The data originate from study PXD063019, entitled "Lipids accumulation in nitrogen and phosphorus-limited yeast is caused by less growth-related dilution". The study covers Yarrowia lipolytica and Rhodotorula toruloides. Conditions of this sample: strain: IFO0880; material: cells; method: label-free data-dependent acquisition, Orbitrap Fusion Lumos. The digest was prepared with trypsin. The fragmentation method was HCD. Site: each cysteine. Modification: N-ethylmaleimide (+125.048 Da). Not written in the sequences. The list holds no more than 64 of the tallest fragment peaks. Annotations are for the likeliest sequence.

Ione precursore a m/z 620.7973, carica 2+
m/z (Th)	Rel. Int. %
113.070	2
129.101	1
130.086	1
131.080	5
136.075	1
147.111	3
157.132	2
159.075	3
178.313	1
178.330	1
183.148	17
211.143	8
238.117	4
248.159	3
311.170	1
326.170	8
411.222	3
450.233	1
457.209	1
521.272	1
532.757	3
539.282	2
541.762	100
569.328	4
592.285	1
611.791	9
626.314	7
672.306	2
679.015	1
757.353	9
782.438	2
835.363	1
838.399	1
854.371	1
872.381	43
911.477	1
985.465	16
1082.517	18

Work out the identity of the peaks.
147.111 y1, 248.159 y2, 411.222 y3, 539.282 y4, 626.314 y5, 757.353 y6, 872.381 y7, 985.465 y8, 1082.517 y9, 541.762 y9++, 592.285 y10++, 159.075 b2, 129.101 y1-H2O, 130.086 y1-NH3, 521.272 y4-H2O, 854.371 y7-H2O, 532.757 y9-H2O++, 238.117 b3-H2O, 131.080 a2, 611.791 p-H2O++, 183.148 int(PL-CO), 211.143 int(PL), 326.170 int(PLD), 457.209 int(PLDM), 672.306 int(PLDMSQ), 136.075 immonium Y

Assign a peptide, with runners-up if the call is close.
- GTPLDMSQYTK (confidence 99%)

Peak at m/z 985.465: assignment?
Ion y8 is the peak at m/z 985.465: the last 8 residues (LDMSQYTK), charge 1+.

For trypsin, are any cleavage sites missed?
Missed sites: 0.

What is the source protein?
RHTO0S18e01684g1_1 (RHTO0S_18e01684g, A0A061BN77, Rhodotorula toruloides), residues 158 to 168; the same sequence is also encoded elsewhere (other genes: 3).